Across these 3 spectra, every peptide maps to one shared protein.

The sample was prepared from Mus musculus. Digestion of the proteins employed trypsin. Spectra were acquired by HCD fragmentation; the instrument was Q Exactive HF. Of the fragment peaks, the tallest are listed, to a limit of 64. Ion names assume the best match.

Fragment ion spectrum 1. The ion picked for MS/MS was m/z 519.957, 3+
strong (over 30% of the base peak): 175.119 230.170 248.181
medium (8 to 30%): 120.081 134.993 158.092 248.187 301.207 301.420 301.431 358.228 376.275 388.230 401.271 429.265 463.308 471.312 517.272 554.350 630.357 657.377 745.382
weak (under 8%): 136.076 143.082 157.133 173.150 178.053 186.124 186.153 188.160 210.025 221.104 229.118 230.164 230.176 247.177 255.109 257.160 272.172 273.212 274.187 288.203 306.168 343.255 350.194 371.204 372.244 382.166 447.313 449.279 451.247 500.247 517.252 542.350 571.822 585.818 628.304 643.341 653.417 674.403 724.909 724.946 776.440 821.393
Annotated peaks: y1 175.119, y2 274.187, y3 388.230, y4 517.272, y5 630.357, y6 745.382, y7 2+ 451.247, b1 301.207, b2 358.228, b3 429.265, b4 542.350, b5 657.377, b9 2+ 585.818, y1-NH3 158.092, y2-NH3 257.160, y3-NH3 371.204, y4-NH3 500.247, a1 273.212, a3 401.271, tag ion 230.170
Assignment: [TMT6plex]-AGALDRDLENVR (confident, 99%)

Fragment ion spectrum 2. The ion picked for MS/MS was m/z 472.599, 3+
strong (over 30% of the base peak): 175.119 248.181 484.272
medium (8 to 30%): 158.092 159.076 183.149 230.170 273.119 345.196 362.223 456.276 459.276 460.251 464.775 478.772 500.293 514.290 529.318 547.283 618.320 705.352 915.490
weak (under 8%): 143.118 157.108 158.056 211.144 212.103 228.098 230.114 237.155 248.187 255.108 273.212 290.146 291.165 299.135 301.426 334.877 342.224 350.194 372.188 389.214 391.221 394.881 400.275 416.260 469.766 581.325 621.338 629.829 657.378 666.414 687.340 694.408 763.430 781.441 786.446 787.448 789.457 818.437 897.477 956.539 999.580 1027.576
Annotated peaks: y1 175.119, y2 290.146, y3 389.214, y4 460.251, y5 547.283, y6 618.320, y7 705.352, y8 818.437, y9 915.490, b1 345.196, b7 956.539, b7 2+ 478.772, b8 1027.576, b8 2+ 514.290, b10 2+ 621.338, y1-H2O 157.108, y1-NH3 158.092, y2-NH3 273.119, y3-NH3 372.188, y7-H2O 687.340, y9-H2O 897.477, b2-NH3 484.272, b3-NH3 581.325, b3-NH3 2+ 291.165, b4-NH3 694.408, b5-NH3 781.441, b5-NH3 2+ 391.221, b7-H2O 2+ 469.766, a8 999.580, internal SA 159.076, internal PL-CO 183.149, internal PL 211.144, internal ASA-H2O 212.103, internal ASA 230.114, tag ion 230.170
Assignment: [TMT6plex]-DRPLSASAVDR (confident, 99%)

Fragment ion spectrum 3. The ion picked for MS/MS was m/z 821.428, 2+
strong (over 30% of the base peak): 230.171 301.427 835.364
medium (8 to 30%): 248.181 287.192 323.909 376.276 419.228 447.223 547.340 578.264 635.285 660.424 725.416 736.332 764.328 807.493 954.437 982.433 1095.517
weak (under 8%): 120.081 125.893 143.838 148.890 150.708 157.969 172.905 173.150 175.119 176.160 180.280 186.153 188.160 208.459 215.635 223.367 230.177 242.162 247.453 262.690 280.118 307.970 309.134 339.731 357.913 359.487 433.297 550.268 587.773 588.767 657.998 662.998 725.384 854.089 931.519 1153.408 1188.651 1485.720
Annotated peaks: y1 376.276, y2 433.297, y3 547.340, y4 660.424, y5 807.493, b1 287.192, b2 447.223, b3 578.264, b4 635.285, b5 764.328, b6 835.364, b7 982.433, b8 1095.517, a2 419.228, a3 550.268, a5 736.332, a7 954.437, Imm-F 120.081, tag ion 230.171
Assignment: [TMT6plex]-GC[Carbamidomethyl]MGEAFLNGK[TMT6plex] (confident, 99%)

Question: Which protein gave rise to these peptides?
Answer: Laminin subunit alpha-1 (Lama1, P19137).